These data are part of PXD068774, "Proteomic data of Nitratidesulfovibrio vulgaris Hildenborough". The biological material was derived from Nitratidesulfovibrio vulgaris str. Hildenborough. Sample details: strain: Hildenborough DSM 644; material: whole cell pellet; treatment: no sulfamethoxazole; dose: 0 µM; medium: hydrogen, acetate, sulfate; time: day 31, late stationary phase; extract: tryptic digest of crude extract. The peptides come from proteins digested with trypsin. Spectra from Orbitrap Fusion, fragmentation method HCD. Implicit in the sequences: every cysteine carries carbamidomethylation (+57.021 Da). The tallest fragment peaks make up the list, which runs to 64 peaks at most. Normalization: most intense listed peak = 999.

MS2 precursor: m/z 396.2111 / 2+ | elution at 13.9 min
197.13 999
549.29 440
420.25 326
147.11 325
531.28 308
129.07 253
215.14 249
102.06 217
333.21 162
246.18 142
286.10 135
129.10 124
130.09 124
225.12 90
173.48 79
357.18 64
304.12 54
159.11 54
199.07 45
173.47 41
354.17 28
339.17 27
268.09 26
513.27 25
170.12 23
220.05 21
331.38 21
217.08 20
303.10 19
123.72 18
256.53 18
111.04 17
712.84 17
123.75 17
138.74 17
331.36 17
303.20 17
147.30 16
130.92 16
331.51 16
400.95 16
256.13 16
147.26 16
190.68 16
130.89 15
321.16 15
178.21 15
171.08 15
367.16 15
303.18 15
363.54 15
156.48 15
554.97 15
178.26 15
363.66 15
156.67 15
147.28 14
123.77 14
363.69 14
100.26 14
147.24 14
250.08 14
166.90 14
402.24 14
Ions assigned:
mz,ion
147.11,y1
246.18,y2
333.21,y3
420.25,y4
549.29,y5
129.10,y1-H2O
130.09,y1-NH3
402.24,y4-H2O
531.28,y5-H2O
225.12,b2-H2O
354.17,b3-H2O
102.06,a1
215.14,a2
199.07,internal-ES-H2O
217.08,internal-ES
286.10,internal-ESS-H2O
304.12,internal-ESS
Candidate: EIESSVK
Confidence: almost certain, 99%
Modified residues: none; Elemental formula: C33H58N8O14; Calculated monoisotopic mass: 790.4072 Da; Precursor error: +0.5 ppm; Bonds covered: 5 of 6; Protein: Uncharacterized protein (DVU_0851, Q72DS8); Position in protein: 179-185; Precursor neutral mass: 790.408 Da